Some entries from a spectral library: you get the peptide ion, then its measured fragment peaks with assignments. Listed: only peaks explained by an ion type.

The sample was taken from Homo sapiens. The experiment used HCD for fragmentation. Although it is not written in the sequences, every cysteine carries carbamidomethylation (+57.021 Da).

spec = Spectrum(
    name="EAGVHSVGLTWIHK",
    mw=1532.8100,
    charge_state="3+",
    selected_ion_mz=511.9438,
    mz=np.array([110.072,129.102,130.086,147.113,159.092,173.092,183.077,225.099,251.150,260.139,266.161,284.172,288.134,294.156,342.695,381.187,397.256,437.229,476.224,505.942,538.277,563.258,583.336,589.328,662.323,684.382,719.347,832.430,854.489]),
    intensity=np.array([0.566,0.207,0.094,0.126,0.265,0.145,0.156,0.080,0.231,0.102,0.344,0.551,0.108,0.077,0.146,0.102,0.316,0.140,0.286,0.086,0.093,0.327,0.377,0.089,0.171,0.470,1.000,0.248,0.196]),
    label=["immonium H","y1-H2O","y1-NH3","y1","immonium W","a2","b2-H2O","int(HS)","int(IH)","int(TW-CO)","y2-H2O","y2","int(TW)","int(GVH)","y5++","int(GVHS)","y3","int(WIH)","b5-H2O","parent-H2O+++","int(TWIH)","b6-H2O","y4","y10++","b7-H2O","y5","b8-H2O","b9-H2O","y7"]
)
Conf.: 99%

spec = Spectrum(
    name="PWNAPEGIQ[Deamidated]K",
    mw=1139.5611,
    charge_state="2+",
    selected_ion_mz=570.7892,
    mz=np.array([129.103,130.086,147.113,159.092,227.102,256.145,258.145,276.156,284.141,301.128,389.246,397.210,398.182,446.262,469.218,526.250,575.309,672.357,743.394,840.412,857.437,1043.518]),
    intensity=np.array([0.173,0.089,0.182,0.228,0.073,0.765,0.143,0.119,0.678,0.076,0.071,0.104,0.335,0.236,0.158,0.138,0.063,0.968,0.469,0.139,1.000,0.481]),
    label=["y1-H2O","y1-NH3","y1","immonium W","int(PE)","a2","y2-H2O","y2","b2","int(WN)","y3","int(PEGI)","b3","y4","b4","int(PEGIQ[Deamidated])","y5","y6","y7","y8-NH3","y8","y9"]
)
Conf.: 99%

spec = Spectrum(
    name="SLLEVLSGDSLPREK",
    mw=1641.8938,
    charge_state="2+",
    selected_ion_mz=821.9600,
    mz=np.array([129.102,130.086,147.112,173.128,201.124,229.117,243.133,296.195,314.208,342.200,425.239,443.249,529.307,542.322,729.425,844.452,901.475,988.501,1101.591,1200.640,1329.698]),
    intensity=np.array([0.326,0.077,0.077,0.478,0.877,0.090,0.616,0.064,0.403,0.146,0.091,0.469,0.558,0.104,0.712,0.076,0.372,1.000,0.717,0.295,0.127]),
    label=["y1-H2O","y1-NH3","y1","a2","b2","int(EV)","int(LE)","b3-H2O","b3","int(LEV)","b4-H2O","b4","y4","b5","y6","y7","y8","y9","y10","y11","y12"]
)
Conf.: 90%

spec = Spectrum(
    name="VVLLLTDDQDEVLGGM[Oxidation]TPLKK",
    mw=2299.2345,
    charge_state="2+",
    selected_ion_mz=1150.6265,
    mz=np.array([129.102,171.149,199.144,227.176,312.228,326.242,339.239,397.317,425.311,439.328,485.344,538.400,586.394,790.449,847.467,881.941,938.467,960.555,995.017,1051.556,1052.056,1059.619,1141.623,1142.106,1661.797,1698.854,1762.844,1875.953]),
    intensity=np.array([0.100,0.193,0.625,0.112,1.000,0.251,0.075,0.108,0.509,0.120,0.283,0.117,0.090,0.082,0.222,0.085,0.088,0.291,0.094,0.108,0.241,0.086,0.095,0.103,0.092,0.176,0.256,0.104]),
    label=["y1-H2O","a2","b2","int(LL)","b3","int(VLL)","int(PLK)","a4","b4","int(VLLL)","y4","b5","y5","y7","y8","y16++","y17++","y9","y18++","y19++","y19++ 13C","y10","parent-H2O++","parent-NH3++","y15","y16-CH4SO","y16","y17"]
)
Conf.: 99%